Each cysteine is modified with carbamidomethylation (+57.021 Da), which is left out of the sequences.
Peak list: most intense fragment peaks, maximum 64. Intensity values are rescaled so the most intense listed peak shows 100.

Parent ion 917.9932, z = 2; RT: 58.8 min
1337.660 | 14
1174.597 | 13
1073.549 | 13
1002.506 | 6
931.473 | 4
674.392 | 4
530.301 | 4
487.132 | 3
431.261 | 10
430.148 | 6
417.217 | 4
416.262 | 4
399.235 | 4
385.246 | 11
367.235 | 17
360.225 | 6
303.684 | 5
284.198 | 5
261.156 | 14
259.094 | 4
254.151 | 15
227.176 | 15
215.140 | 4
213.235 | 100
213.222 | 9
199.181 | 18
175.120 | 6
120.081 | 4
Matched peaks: y3 +GGK at 261.156, y4 +V at 360.225, y5 +A at 431.261, y9 at 931.473, y10 +A at 1002.506, y11 +A at 1073.549, y12 +T at 1174.597, y13 +Y at 1337.660, b2 +LL at 227.176, b3 +G at 284.198, b4 +T at 385.246, b4-H2O at 367.235, a2 at 199.181, TI internal at 215.140, EE internal at 259.094
First choice: LLGTIYTAAEEIEAVGGK
Estimated probability: 99%
Modified residues: none
Elemental formula: C82H135N19O28
Calculated monoisotopic mass: 1833.9724 Da
Matched intensity: 48%
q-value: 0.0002
Protein match: Hydroxysteroid dehydrogenase-like protein 2 (HSDL2, Q6YN16)
Residues: 50-67
Observed mass: 1833.972 Da

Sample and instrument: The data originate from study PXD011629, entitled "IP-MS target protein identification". Antibody cross-linked to CNBr-activated Sepharose 4B, pull-down from membrane or nuclear extracts; target band excised from Coomassie-stained SDS-PAGE, in-gel digested; LC-MS/MS on Q Exactive or LTQ Orbitrap Velos. Experimental condition: material: SDS-PAGE gel band of immunoprecipitate; treatment: immunoprecipitation with monoclonal antibody; extract: antibody pull-down, in-gel digest. The proteins had been digested by trypsin. These are HCD spectra.